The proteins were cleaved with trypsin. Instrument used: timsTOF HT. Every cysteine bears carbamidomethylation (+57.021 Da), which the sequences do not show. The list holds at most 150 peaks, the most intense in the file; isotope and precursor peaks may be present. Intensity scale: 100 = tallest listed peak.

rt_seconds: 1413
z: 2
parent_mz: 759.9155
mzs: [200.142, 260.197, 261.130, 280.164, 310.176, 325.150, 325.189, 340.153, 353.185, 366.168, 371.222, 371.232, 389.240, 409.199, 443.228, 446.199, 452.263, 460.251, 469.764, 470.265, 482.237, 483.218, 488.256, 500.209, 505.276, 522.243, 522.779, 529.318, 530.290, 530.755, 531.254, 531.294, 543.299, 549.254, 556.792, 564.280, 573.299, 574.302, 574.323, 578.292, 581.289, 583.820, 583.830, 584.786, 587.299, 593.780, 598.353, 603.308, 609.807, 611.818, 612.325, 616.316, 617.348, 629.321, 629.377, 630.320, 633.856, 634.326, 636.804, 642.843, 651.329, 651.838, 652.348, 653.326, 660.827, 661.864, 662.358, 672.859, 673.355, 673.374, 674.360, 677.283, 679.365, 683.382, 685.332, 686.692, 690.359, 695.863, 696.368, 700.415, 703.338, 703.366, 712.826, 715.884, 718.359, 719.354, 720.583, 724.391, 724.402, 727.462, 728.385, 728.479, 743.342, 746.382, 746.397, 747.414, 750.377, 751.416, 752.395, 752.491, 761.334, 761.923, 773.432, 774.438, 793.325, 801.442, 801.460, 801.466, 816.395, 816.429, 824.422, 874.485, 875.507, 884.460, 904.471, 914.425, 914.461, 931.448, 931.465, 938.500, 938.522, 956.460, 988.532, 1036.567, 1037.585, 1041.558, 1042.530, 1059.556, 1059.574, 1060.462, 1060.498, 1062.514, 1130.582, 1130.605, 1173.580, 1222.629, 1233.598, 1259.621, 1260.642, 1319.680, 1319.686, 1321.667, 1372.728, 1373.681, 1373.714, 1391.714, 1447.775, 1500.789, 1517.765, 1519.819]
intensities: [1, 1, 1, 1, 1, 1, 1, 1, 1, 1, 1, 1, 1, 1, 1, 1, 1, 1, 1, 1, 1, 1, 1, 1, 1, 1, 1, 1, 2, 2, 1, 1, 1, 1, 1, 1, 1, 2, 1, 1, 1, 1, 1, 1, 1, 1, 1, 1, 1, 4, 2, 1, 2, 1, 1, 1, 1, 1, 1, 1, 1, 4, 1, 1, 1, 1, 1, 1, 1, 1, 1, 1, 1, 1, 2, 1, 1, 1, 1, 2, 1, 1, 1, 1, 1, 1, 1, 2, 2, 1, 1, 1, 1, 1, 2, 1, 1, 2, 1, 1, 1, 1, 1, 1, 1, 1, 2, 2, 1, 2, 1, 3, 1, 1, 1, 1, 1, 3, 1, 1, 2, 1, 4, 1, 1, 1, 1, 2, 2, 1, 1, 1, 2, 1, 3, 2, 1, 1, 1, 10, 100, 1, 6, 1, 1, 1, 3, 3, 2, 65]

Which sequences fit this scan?
AKPYANKEIDELK
Confidence in the match: secure, 99%
Also possible: none found

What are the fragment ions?
200.14 b2
260.20 y2
280.16 b3-NH3
371.23 y3-H2O
389.24 y3
443.23 b4-NH3
460.25 b4
530.29 y9²⁺
556.79 b10-H2O²⁺
574.30 internal-PYANK
603.31 y10-NH3²⁺
611.82 y10²⁺
612.33 y10²⁺ iso1
617.35 y5
630.32 b11²⁺
651.33 y11-H2O²⁺
651.84 y11-NH3²⁺
703.34 internal-PYANKE
715.88 y12-NH3²⁺
724.39 y12²⁺
728.39 y6-H2O
746.40 y6
773.43 b7
774.44 b7 iso1
874.49 y7
884.46 b8-H2O
988.53 y8
1041.56 y9-H2O
1042.53 y9-NH3
1059.57 y9
1130.58 b10
1222.63 y10
1259.62 b11
1319.69 y11
1372.73 b12
1447.78 y12